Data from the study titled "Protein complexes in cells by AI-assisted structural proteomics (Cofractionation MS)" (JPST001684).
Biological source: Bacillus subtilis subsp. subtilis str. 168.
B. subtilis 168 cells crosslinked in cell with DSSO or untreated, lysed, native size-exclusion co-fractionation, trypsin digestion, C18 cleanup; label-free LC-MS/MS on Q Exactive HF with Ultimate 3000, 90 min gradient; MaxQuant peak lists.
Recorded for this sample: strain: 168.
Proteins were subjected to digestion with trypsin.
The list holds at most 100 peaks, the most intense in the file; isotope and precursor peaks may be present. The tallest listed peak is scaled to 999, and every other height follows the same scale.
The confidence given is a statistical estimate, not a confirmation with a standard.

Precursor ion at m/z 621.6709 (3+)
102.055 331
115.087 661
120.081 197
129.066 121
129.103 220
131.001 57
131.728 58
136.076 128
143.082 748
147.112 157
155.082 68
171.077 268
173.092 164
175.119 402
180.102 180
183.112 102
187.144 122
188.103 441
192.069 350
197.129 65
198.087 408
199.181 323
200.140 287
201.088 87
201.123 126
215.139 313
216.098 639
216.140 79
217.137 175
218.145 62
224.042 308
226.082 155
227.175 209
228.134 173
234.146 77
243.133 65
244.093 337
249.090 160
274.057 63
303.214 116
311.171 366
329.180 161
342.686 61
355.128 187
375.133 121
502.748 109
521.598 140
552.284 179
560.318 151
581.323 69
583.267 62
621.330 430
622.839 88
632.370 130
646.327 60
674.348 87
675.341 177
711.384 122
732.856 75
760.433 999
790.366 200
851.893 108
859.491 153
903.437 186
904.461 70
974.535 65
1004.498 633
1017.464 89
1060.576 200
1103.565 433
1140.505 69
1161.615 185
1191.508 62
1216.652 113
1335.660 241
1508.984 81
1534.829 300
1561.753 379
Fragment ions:
y1: 175.12
y2: 303.21
y5: 632.37
y7: 760.43
y8: 859.49
y10: 1060.58
y11: 1161.62
y11 2+: 581.32
y13 2+: 711.38
y14: 1534.83
b2: 216.10
b3: 329.18
b9: 1004.50
b10: 1103.57
y3-NH3 2+: 200.14
y12-NH3 2+: 646.33
b2-H2O: 198.09
b3-H2O: 311.17
a2: 188.10
int. VGA: 228.13
immonium E: 102.06
Possible identities:
  NTILIM(ox)TSNVGASELKR	99%
Chemical formula: C78H139N23O27S
Monoisotopic mass: 1861.9931 Da
Explained intensity: 40%
Backbone bonds with an ion: 10 of 16
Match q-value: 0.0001
Order not fixed by the main ion series: N1-T2, I5-M6, S8-N9, G11-A12, S13-L15